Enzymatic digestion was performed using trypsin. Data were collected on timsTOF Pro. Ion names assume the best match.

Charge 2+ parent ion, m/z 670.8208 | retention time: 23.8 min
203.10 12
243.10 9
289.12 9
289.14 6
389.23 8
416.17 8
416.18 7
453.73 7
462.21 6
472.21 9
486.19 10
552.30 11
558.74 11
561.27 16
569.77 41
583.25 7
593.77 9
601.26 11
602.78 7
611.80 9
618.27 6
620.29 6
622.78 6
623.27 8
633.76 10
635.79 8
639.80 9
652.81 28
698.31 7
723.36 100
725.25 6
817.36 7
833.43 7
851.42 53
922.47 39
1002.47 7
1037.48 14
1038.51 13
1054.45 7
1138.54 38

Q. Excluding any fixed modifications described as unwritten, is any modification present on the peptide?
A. No, nothing to report.

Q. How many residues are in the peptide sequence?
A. Its length is 12 residues.

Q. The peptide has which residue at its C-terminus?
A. That is lysine (K).

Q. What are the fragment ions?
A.
- 723.36: y6
- 851.42: y7
- 569.77: y10++
- 922.47: y8
- 1138.54: y10
- 1037.48: y9
- 203.10: b2
- 552.30: y4
- 472.21: b5-H2O
- 833.43: y7-H2O
- 618.27: b6
- 620.29: y11++

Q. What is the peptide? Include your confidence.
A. TTTDAQGNYEIK, 99%

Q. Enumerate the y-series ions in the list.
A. y4, y6, y7, y8, y9, y10 and y11.